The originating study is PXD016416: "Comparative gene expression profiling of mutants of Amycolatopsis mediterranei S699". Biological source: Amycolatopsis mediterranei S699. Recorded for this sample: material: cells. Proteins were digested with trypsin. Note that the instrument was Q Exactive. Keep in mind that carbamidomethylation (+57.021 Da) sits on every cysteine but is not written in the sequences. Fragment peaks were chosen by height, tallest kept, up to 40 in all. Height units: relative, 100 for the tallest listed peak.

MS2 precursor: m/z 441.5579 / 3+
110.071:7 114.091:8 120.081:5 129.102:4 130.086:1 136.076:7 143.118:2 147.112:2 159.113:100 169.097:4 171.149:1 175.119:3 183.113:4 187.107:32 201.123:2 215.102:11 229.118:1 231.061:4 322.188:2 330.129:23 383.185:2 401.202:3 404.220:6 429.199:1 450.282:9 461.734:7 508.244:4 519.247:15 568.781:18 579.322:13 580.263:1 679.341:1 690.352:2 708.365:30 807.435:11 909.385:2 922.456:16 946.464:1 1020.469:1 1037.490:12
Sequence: SVVDDVEEFRK (prob. 0.99)
Monoisotopic mass: 1321.6514 Da | Precursor mass error: +0.4 ppm | Cleavages seen: 8 of 10 | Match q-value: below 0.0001 | Protein: Molybdopterin molybdenumtransferase (RAM_43930, A0A9R0P6H0) | Protein's organism: Amycolatopsis mediterranei | Order taken from the database: S1-V2, F9-R10
Assigned peaks: y1 = 147.11, y3 = 450.28, y4 = 579.32, y5 = 708.37, y6 = 807.44, y6^2 = 404.22, y7 = 922.46, y7^2 = 461.73, y8 = 1037.49, y8^2 = 519.25, y9^2 = 568.78, b2 = 187.11, b4 = 401.20, y1-H2O = 129.10, y1-NH3 = 130.09, y5-H2O = 690.35, b2-H2O = 169.10, b10-NH3^2 = 580.26, a2 = 159.11, internal-VE-CO = 201.12, internal-VD = 215.10, internal-VE = 229.12, internal-DD = 231.06, internal-VDD = 330.13, internal-VVDD = 429.20, immonium F = 120.08